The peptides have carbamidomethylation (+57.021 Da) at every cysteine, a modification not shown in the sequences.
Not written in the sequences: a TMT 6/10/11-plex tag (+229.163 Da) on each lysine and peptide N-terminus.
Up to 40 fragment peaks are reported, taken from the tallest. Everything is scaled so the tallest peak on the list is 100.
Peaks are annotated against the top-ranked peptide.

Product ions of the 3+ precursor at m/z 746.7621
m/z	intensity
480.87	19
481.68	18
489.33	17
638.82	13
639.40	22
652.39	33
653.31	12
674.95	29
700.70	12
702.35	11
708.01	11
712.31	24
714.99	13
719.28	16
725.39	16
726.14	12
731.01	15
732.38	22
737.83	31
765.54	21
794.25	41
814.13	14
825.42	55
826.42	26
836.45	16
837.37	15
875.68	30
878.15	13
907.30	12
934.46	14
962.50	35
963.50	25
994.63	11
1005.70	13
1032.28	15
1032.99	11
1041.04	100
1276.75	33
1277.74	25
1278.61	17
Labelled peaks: 489.33 y2 | 652.39 y3 | 765.54 y4 | 836.45 y5 | 994.63 y7 | 1276.75 y10 | 638.82 y10²⁺ | 712.31 b5 | 825.42 b6 | 962.50 b7 | 702.35 b12²⁺ | 737.83 b13²⁺ | 794.25 b14²⁺ | 875.68 b15²⁺ | 934.46 a7 | 653.31 y3+i | 826.42 b6+i | 963.50 b7+i | 1277.74 y10+i
Interpretation: EANPALHPGQSAAIYLK (99%)
Mods: only the fixed ones
Elemental formula: C96[13C]8H166N24[15N]2O28
Theoretical neutral mass: 2237.2574 Da
Error: +3.2 ppm
Explained intensity: 53%
Bond coverage: 8 of 16
Protein match: Phenylalanine--tRNA ligase beta subunit (pheT, Q8XE32)
Residues: 639-655
Observed mass: 2237.264 Da
Termini: one end was not made by the enzyme
Residues whose order the peaks leave open: E1-A5, P8-Q10, S11-A12, L16-K17

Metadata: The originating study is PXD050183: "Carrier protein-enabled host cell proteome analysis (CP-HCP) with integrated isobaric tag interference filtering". The specimen is from Escherichia coli. Conditions of this sample: strain: DH5-alpha; material: cell lysate digest; medium: LB broth. The digestion used trypsin. MS/MS on Orbitrap Fusion, fragmentation by CID. The fragment scans are low resolution (about ±0.5 m/z).